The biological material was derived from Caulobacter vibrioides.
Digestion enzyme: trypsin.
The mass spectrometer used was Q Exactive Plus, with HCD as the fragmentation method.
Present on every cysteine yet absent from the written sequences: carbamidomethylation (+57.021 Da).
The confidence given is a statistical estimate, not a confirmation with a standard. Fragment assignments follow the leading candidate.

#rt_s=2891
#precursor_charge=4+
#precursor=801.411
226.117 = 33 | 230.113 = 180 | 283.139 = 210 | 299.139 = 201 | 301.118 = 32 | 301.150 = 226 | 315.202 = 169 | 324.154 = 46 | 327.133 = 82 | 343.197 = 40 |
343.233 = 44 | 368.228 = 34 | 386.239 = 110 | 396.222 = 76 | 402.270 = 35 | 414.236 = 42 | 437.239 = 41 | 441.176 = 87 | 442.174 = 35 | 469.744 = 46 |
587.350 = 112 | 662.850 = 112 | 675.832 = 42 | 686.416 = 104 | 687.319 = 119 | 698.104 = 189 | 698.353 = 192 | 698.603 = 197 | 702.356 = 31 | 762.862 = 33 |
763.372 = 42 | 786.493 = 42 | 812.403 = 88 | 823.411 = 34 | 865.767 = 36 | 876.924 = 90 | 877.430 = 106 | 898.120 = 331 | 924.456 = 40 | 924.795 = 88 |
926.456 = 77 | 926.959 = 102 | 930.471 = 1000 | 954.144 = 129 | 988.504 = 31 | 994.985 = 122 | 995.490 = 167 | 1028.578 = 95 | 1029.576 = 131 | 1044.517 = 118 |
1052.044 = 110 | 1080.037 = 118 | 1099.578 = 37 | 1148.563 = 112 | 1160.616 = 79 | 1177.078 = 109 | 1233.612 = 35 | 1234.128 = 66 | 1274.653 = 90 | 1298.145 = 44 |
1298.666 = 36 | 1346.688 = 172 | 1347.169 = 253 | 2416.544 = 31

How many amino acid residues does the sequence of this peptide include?
Length: 29 residues.

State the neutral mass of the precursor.
Result 3201.615 Da; calc: (m/z − 1.00728) × 4.

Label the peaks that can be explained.
  687.319 y4
  762.862 y12^2
  812.403 y13^2
  876.924 y14^2
  926.456 y15^2
  994.985 y16^2
  1044.517 y17^2
  1080.037 y18^2
  1148.563 y19^2
  1177.078 y20^2
  1233.612 y21^2
  1298.145 y22^2
  865.767 y22^3
  1346.688 y23^2
  898.120 y23^3
  930.471 y24^3
  954.144 y25^3
  230.113 b3
  343.197 b4
  414.236 b5
  396.222 b5-H2O
  315.202 a4
  386.239 a5
  226.117 internal QP
  324.154 internal PPE
  437.239 internal PPEL
  877.430 y14^2 isotope
  926.959 y15^2 isotope
  995.490 y16^2 isotope

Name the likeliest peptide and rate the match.
GTAIAPPELGHAVHVEVGGLQPNRDYWYR
Confidence: 99%
Close rivals: none in contention
Apparently also in the isolation window: YYNMDQVVGQALAK (2+), giving b2 327.133, y4 402.270, b3 441.176, y6 587.350, y7 686.416